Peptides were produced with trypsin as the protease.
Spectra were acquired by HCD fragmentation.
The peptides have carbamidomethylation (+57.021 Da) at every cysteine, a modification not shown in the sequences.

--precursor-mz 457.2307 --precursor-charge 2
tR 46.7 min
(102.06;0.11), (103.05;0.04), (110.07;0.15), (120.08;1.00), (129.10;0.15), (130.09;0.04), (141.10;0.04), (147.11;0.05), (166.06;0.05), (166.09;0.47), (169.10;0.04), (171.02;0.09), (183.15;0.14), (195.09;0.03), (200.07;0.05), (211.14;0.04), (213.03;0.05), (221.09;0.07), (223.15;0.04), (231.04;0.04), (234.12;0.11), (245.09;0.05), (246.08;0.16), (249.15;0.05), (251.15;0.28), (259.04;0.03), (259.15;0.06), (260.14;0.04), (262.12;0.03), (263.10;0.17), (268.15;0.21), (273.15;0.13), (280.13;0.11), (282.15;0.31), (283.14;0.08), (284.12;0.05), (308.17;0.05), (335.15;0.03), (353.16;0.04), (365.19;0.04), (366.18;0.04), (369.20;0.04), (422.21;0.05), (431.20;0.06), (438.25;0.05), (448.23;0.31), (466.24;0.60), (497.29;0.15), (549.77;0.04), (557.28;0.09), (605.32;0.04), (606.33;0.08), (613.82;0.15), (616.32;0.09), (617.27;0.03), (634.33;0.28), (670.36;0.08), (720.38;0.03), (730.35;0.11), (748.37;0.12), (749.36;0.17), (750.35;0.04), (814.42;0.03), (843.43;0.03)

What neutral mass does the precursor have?
Computed: 912.447 Da. Method: (m/z − 1.00728) × 2.

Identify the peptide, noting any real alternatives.
LHGGTPANF, very strong, 99%

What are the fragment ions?
166.09 [y1] | 280.13 [y2] | 251.15 [b2] | 308.17 [b3] | 365.19 [b4] | 466.24 [b5] | 282.15 [b6^2] | 634.33 [b7] | 748.37 [b8] | 262.12 [y2-18] | 263.10 [y2-17] | 431.20 [y4-17] | 273.15 [b6-18^2] | 616.32 [b7-18] | 366.18 [b8-17^2] | 223.15 [a2] | 438.25 [a5] | 606.33 [a7] | 720.38 [a8] | 448.23 [p-18^2] | 141.10 [internal PA-28] | 169.10 [internal PA] | 195.09 [internal HG] | 283.14 [internal PAN] | 353.16 [internal HGGT] | 110.07 [immonium H] | 120.08 [immonium F]

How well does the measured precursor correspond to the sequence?
Theoretical m/z = 457.2300, thus error = +1.6 ppm.

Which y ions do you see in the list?
y1 and y2.